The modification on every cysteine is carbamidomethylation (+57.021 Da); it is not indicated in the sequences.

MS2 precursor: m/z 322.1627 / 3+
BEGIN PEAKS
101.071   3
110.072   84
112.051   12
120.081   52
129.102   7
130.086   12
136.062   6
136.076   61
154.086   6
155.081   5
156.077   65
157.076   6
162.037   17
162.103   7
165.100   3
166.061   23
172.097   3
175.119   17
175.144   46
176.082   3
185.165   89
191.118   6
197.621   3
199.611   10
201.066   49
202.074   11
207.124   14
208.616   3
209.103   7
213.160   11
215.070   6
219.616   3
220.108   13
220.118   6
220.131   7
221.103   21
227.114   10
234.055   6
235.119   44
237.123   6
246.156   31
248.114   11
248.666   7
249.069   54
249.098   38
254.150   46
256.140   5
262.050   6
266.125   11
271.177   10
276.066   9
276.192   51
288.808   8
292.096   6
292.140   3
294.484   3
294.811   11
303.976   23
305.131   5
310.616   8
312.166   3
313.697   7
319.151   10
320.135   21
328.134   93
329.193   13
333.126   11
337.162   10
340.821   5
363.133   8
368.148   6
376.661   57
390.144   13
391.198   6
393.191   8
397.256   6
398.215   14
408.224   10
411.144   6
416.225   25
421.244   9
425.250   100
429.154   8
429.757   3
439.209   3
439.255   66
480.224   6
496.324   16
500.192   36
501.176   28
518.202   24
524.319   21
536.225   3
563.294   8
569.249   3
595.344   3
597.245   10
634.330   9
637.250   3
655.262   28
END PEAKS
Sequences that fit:
  LVPHQM(+31.99)AH | 90%
Chemical formula: C41H65N13O12S; Matched intensity: 32%; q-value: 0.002; Observed mass: 963.466 Da
Fragment ions: 101.071 -> Q immonium; 110.072 -> H immonium; 156.077 -> y1; 185.165 -> a2; 209.103 -> y2-H2O; 213.160 -> b2; 227.114 -> y2; 328.134 -> y5 2+; 363.133 -> int QM(+31.99)A; 368.148 -> y6-NH3 2+; 376.661 -> y6 2+; 390.144 -> y3; 429.154 -> int HQM(+31.99); 500.192 -> y4-H2O; 501.176 -> y4-NH3; 518.202 -> y4; 597.245 -> int PHQM(+31.99)A; 655.262 -> y5

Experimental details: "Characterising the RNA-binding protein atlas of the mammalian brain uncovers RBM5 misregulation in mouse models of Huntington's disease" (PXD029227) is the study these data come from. This one is from Mus musculus. Experimental condition: material: brain hemisphere dissociated cells; genotype: wild type (R6/2 littermate); treatment: not cross-linked; extract: oligo(dT) pull-down of RNA-bound peptides; method: Q Exactive HF, C18 nanoLC, DDA. Proteolysis was carried out with trypsin. The fragmentation method was HCD.